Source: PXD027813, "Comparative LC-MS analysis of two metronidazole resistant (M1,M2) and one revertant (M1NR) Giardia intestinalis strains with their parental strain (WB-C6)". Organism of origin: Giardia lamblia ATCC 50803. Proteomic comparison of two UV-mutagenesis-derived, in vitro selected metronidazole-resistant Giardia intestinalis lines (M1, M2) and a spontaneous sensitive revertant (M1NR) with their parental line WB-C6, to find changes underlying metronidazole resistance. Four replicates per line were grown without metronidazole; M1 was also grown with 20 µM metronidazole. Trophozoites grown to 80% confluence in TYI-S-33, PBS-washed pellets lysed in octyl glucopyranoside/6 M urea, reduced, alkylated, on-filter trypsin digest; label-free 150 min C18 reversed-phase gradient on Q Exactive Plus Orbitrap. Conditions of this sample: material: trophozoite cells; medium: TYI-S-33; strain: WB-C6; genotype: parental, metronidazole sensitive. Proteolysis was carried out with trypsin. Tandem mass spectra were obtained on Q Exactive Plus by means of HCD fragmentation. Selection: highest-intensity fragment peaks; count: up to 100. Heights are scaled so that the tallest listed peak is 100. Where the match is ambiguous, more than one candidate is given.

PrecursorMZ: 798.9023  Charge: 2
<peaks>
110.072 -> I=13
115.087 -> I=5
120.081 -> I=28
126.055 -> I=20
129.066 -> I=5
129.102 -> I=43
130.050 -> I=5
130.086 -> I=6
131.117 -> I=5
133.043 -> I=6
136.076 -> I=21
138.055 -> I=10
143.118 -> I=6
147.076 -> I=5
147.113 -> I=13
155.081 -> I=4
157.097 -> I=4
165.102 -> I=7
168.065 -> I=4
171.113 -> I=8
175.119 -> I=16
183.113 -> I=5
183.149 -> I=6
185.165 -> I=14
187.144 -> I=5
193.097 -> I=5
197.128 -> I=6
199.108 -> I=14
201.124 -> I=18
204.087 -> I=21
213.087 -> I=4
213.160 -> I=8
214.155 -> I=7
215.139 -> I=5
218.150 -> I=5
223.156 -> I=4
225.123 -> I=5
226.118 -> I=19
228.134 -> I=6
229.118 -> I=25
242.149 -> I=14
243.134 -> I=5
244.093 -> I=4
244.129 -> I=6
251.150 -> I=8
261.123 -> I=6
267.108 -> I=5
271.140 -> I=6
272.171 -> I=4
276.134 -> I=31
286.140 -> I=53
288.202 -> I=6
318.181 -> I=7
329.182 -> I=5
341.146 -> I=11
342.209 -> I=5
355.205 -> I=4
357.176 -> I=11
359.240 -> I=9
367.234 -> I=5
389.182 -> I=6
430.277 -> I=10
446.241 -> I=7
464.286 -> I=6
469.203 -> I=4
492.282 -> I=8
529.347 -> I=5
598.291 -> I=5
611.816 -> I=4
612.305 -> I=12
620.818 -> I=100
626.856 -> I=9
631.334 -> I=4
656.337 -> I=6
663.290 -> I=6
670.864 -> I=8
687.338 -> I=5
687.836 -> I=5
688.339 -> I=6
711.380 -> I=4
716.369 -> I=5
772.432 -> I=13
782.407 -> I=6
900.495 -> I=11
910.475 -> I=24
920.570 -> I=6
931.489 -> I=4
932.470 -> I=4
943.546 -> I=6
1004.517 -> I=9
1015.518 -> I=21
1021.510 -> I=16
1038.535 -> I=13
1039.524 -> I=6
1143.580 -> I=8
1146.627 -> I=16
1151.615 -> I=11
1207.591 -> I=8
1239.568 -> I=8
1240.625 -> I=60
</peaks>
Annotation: y(1) +R = 175.119 | y(2) +L = 288.202 | y(3) +A = 359.240 | y(4) +A = 430.277 | y(5) +V = 529.347 | y(7) +GE(+57.02) = 772.432 | y(8) +Q = 900.495 | y(9) +D = 1015.518 | y(10) +Q = 1143.580 | y(11) +P = 1240.625 | y(11) 2+ = 620.818 | y(12) 2+ +A = 656.337 | b(2) +DL = 229.118 | b(3) +G = 286.140 | b(4) +A = 357.176 | y(11)-H2O 2+ = 611.816 | y(11)-NH3 2+ = 612.305 | a(2) = 201.124 | a(4) = 329.182 | internal GAP = 226.118 | internal LGA = 242.149 | internal PQD = 341.146 | internal PQDQ = 469.203
Proposed peptides:
#1 DLGAPQDQGE(+57.02)VAALR (confidence 75%)
#2 something unlisted (confidence 25%)